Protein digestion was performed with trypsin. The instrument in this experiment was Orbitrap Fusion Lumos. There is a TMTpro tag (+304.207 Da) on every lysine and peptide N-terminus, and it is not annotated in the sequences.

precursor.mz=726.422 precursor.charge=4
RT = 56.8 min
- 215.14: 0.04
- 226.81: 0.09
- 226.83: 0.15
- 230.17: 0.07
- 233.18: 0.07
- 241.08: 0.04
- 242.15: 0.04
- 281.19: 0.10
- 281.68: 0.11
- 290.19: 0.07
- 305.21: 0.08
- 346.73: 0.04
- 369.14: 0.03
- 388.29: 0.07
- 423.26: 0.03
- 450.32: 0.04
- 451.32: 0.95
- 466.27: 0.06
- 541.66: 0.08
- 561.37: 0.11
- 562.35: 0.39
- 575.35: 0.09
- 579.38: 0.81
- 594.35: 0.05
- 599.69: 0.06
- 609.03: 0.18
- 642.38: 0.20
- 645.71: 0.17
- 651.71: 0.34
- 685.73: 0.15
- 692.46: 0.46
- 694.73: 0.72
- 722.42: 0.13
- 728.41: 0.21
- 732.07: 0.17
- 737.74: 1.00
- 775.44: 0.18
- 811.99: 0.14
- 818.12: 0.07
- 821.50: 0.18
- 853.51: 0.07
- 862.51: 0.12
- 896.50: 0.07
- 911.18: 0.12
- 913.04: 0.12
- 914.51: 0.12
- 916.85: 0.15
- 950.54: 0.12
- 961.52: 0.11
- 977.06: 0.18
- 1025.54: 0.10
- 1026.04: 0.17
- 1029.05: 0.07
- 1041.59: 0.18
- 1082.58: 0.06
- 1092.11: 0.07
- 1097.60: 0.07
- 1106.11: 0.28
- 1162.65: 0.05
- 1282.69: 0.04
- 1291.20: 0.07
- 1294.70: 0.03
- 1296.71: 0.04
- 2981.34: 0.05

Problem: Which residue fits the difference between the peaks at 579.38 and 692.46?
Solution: The distance between the peaks is 113.08, which fits the residue mass of leucine or isoleucine (L/I), 113.08.

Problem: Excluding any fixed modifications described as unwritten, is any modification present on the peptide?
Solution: No modification to report.

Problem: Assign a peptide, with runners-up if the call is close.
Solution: SGTRKEELLTTQEELQK, 0.99

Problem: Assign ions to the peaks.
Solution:
int LT: 215.14
int LQ: 242.15
y2-NH3(2+): 281.68
y2(2+): 290.19
cleaved tag: 305.21
y3(2+): 346.73
b6(3+): 423.26
y1: 451.32
b7(3+): 466.27
b9(3+): 541.66
y2-H2O: 561.37
y2-NH3: 562.35
b10(3+): 575.35
y2: 579.38
b11(3+): 609.03
b12(3+): 651.71
y3: 692.46
b13(3+): 694.73
b14(3+): 737.74
b15(3+): 775.44
b9(2+): 811.99
b16(3+): 818.12
y4: 821.50
b10-H2O(2+): 853.51
b10(2+): 862.51
b11(2+): 913.04
y5: 950.54
b12(2+): 977.06
b13(2+): 1041.59
b14-NH3(2+): 1097.60
b14(2+): 1106.11
b15(2+): 1162.65

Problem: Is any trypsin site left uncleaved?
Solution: Yes, 2: after R4 and K5.

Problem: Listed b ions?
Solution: b6, b7, b9, b10, b11, b12, b13, b14, b15 and b16.